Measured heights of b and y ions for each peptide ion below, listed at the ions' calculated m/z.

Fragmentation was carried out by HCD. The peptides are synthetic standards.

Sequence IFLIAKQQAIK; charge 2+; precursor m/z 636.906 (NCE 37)
147.113	14 <y(1)>
260.197	7 <y(2)>
261.160	100 <b(2)>
331.234	4 <y(3)>
358.227	2 <y(6)++>
374.244	26 <b(3)>
393.745	5 <y(7)++>
450.287	7 <y(8)++>
459.293	9 <y(4)>
471.792	1 <b(8)++>
487.328	1 <b(4)>
506.829	8 <y(9)++>
558.365	1 <b(5)>
580.364	5 <y(10)++>
587.351	13 <y(5)>
686.460	1 <b(6)>
715.446	17 <y(6)>
786.483	41 <y(7)>
814.519	1 <b(7)>
899.567	26 <y(8)>
942.577	1 <b(8)>
1012.651	15 <y(9)>
1126.698	1 <b(10)>
1159.720	2 <y(10)>

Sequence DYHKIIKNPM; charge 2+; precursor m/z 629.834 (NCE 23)
247.111	100 <y(2)>
361.154	22 <y(3)>
416.156	27 <b(3)>
449.761	2 <b(7)++>
489.249	16 <y(4)>
490.789	42 <y(8)++>
506.782	16 <b(8)++>
544.251	19 <b(4)>
555.309	22 <b(9)++>
572.321	34 <y(9)++>
602.333	14 <y(5)>
657.336	19 <b(5)>
715.417	16 <y(6)>
770.420	21 <b(6)>
843.512	16 <y(7)>
898.515	13 <b(7)>
1012.557	34 <b(8)>

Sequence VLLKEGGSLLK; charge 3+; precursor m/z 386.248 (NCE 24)
147.113	5 <y(1)>
187.144	1 <y(3)++>
213.160	12 <b(2)>
260.197	3 <y(2)>
326.244	1 <b(3)>
373.281	1 <y(3)>
416.250	31 <y(8)++>
460.313	1 <y(4)>
472.792	100 <y(9)++>
517.334	2 <y(5)>
529.334	80 <y(10)++>
574.356	11 <y(6)>
697.424	1 <b(7)>
703.398	37 <y(7)>
784.456	1 <b(8)>
831.493	10 <y(8)>
897.540	1 <b(9)>
944.578	1 <y(9)>

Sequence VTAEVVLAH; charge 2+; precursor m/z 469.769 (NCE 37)
156.077	100 <y(1)>
201.123	29 <b(2)>
220.137	1 <y(4)++>
227.114	69 <y(2)>
269.671	1 <y(5)++>
272.160	3 <b(3)>
340.198	40 <y(3)>
401.203	16 <b(4)>
420.235	1 <y(8)++>
439.266	23 <y(4)>
500.271	6 <b(5)>
538.335	14 <y(5)>
667.377	8 <y(6)>
738.414	7 <y(7)>
839.462	3 <y(8)>

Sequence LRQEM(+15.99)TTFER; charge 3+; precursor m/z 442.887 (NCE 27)
175.119	16 <y(1)>
199.629	1 <b(3)++>
226.119	4 <y(3)++>
264.150	10 <b(4)++>
270.192	9 <b(2)>
276.642	5 <y(4)++>
304.162	19 <y(2)>
327.166	2 <y(5)++>
337.668	19 <b(5)++>
388.192	5 <b(6)++>
398.251	9 <b(3)>
400.684	1 <y(6)++>
438.716	1 <b(7)++>
451.230	100 <y(3)>
527.294	40 <b(4)>
552.278	59 <y(4)>
576.771	1 <b(9)++>
607.285	8 <y(9)++>
653.325	39 <y(5)>
674.329	15 <b(5)>
775.377	5 <b(6)>
800.361	2 <y(6)>
876.424	1 <b(7)>

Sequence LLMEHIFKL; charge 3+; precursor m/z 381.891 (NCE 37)
132.102	56 <y(1)>
227.175	15 <b(2)>
260.197	100 <y(2)>
329.208	18 <y(5)++>
407.265	58 <y(3)>
459.249	5 <y(7)++>
520.349	18 <y(4)>
624.317	25 <b(5)>
657.408	12 <y(5)>
786.451	7 <y(6)>
917.491	8 <y(7)>

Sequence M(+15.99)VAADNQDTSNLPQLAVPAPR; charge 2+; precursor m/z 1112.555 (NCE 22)
247.111	2 <b(2)>
272.172	9 <y(2)>
318.148	6 <b(3)>
343.209	2 <y(3)>
389.185	4 <b(4)>
440.262	100 <y(4)>
504.212	5 <b(5)>
539.330	30 <y(5)>
610.367	16 <y(6)>
618.255	2 <b(6)>
723.451	6 <y(7)>
746.314	4 <b(7)>
861.341	5 <b(8)>
948.562	69 <y(9)>
962.388	2 <b(9)>
989.503	11 <y(19)++>
1049.420	1 <b(10)>
1061.647	8 <y(10)>
1163.463	6 <b(11)>
1175.690	5 <y(11)>
1262.722	7 <y(12)>
1276.547	43 <b(12)>
1363.769	7 <y(13)>
1478.796	5 <y(14)>
1614.743	8 <b(15)>
1685.780	14 <b(16)>
1720.898	6 <y(16)>
1784.848	35 <b(17)>
1835.925	2 <y(17)>
1952.938	4 <b(19)>

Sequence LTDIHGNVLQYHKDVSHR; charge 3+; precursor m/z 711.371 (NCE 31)
175.119	26 <y(1)>
215.139	8 <b(2)>
330.166	37 <b(3)>
399.210	6 <y(3)>
439.733	8 <y(7)++>
498.278	21 <y(4)>
521.265	9 <y(8)++>
580.309	9 <b(5)>
613.305	26 <y(5)>
691.370	5 <y(11)++>
741.400	35 <y(6)>
748.392	8 <y(12)++>
776.903	96 <y(13)++>
845.432	100 <y(14)++>
850.442	16 <b(8)>
878.459	19 <y(7)>
959.488	10 <y(16)++>
1041.522	8 <y(8)>
1091.584	7 <b(10)>
1169.581	8 <y(9)>

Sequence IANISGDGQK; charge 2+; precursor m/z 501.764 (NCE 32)
147.113	4 <y(1)>
185.128	41 <b(2)>
275.171	3 <y(2)>
296.140	1 <y(6)++>
299.171	42 <b(3)>
332.193	28 <y(3)>
352.682	1 <y(7)++>
409.704	1 <y(8)++>
412.255	2 <b(4)>
447.220	5 <y(4)>
499.287	1 <b(5)>
504.241	25 <y(5)>
591.273	100 <y(6)>
704.357	27 <y(7)>
818.400	66 <y(8)>
856.416	1 <b(9)>
889.437	45 <y(9)>